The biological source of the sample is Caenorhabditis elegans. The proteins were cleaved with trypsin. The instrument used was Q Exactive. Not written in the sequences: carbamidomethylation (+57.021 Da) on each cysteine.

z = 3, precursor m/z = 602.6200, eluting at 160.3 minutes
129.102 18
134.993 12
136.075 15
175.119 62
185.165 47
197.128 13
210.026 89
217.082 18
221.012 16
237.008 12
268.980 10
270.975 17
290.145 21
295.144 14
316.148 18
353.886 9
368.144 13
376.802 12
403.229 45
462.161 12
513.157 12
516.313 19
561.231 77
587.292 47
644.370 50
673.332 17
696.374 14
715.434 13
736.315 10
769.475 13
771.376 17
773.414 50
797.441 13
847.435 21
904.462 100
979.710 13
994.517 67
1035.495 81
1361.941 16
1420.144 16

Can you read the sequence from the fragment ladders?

Given a precursor m/z of 602.6200 and a charge of 3+, the neutral mass equals 1804.838 Da.

Series: y; read from: C-terminus; start: water plus a proton (19.018):
y1 175.119: +156.101 = R
y2 290.145: +115.026 = D
y3 403.229: +113.084 = L/I
y4 516.313: +113.084 = L/I
y5 644.370: +128.057 = Q
y6 773.414: +129.044 = E
y7 904.462: +131.048 = M
y8 1035.495: +131.033 = M
Last y ion to MH+: 770.35 = unidentified residues

b series from the N-terminal end, starting value H+ (1.007):
b2 217.082: +216.075 = a gap consistent with D + T, or E + S
b3 316.148: +99.066 = V
b5 561.231: +245.083 = a gap consistent with M + N
b7 771.376: +210.145 = a gap consistent with L/I + P

These steps get as far as <gap 216.075>V<gap 245.083><gap 210.145>MMEQLLDR, leaving the gaps open. Each L may be isoleucine.

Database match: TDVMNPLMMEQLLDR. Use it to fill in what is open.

TD weighs 216.075, for the gap of 216.075.
MN weighs 245.083, for the gap of 245.083.
PL weighs 210.137, for the gap of 210.145.
The whole peptide comes to 1804.852 Da, against 1804.838 measured.

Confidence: fairly confident, 90%
Interpreted peaks: 175.119 y1 +R, 290.145 y2 +D, 403.229 y3 +L, 516.313 y4 +L, 644.370 y5 +Q, 773.414 y6 +E, 904.462 y7 +M, 1035.495 y8 +M, 217.082 b2 +TD, 316.148 b3 +V, 561.231 b5 +MN, 771.376 b7 +PL